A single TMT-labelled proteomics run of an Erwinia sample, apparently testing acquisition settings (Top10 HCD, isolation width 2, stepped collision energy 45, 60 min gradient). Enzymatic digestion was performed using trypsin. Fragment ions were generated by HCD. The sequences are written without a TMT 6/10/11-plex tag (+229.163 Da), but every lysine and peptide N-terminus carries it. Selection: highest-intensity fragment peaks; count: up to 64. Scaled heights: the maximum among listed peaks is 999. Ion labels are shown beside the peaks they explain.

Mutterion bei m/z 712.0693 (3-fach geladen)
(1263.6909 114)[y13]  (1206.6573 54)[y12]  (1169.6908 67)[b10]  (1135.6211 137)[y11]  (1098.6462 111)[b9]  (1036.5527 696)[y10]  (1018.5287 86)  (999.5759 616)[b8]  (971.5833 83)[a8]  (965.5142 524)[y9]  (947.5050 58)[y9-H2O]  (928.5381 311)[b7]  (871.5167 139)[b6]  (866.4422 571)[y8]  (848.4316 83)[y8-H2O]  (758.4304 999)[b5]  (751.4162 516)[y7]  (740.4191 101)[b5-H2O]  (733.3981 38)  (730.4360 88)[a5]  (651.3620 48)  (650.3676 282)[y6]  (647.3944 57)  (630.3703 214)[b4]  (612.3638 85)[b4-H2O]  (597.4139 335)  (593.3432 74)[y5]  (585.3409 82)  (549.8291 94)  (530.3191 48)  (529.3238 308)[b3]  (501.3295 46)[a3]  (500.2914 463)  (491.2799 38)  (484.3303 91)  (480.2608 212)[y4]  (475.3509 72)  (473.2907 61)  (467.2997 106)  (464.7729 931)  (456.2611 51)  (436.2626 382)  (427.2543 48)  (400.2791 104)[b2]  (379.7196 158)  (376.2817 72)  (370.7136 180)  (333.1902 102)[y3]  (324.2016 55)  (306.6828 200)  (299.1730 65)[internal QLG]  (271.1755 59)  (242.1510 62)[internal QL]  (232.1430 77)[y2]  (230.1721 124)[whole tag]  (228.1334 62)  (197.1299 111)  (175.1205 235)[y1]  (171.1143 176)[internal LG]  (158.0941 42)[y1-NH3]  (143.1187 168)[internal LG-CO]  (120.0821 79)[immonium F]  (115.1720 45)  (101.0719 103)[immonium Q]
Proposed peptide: GIETQLGAVAVDTGIFTGR, probability 99%
Mods: only the fixed ones; Calculated monoisotopic mass: 2133.1633 Da; Precursor error: +10.7 ppm; Cleavages seen: 17 of 18; Order not shown by the fragments: G1-I2